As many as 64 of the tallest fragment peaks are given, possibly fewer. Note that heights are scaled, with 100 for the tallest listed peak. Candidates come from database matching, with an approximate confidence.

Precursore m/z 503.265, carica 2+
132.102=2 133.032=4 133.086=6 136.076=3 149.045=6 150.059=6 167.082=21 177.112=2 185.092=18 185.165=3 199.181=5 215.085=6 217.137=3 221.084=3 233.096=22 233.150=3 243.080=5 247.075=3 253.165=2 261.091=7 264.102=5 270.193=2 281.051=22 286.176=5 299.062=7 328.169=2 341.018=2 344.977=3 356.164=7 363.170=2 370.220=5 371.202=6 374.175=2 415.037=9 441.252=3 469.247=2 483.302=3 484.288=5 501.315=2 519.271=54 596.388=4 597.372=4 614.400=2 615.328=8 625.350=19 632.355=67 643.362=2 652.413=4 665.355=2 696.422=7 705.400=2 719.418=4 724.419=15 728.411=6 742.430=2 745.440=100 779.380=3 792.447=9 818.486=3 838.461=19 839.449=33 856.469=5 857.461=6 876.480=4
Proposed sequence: EMLIRVNM
Posterior probability: 99%
Also possible: none
Mods: none
Monoisotopic mass: 1004.5147 Da
Bonds covered: 7 of 7
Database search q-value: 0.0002
Neutral mass: 1004.515 Da
Marked peaks: y(6) = 745.440; y(5) = 632.355; y(4) = 519.271; b(7)-17 = 839.449; a(2) = 233.096; b(5)-18 = 625.350; b(7)-18 = 838.461; b(6)-18 = 724.419; y(5)-17 = 615.328; b(2) = 261.091; b(3)-18 = 356.164; y(6)-17 = 728.411; y(1) = 150.059; b(7) = 856.469; int(RVN) = 370.220; b(2)-18 = 243.080; y(2) = 264.102; y(7) = 876.480; int(IRVN) = 483.302; y(2)-17 = 247.075; b(3) = 374.175; b(5) = 643.362; y(3) = 363.170; b(6) = 742.430; b(4)-18 = 469.247; int(IR) = 270.193

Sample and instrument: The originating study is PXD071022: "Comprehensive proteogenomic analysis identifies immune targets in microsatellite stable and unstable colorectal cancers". Species sampled: Homo sapiens. Conditions of this sample: material: primary tumor tissue (colon); clinical group: colorectal signet ring cell carcinoma; extract: HLA class I peptides (W6/32 immunoprecipitation). The workflow contained no protease digestion step. What were the spectra measured on? Orbitrap Ascend.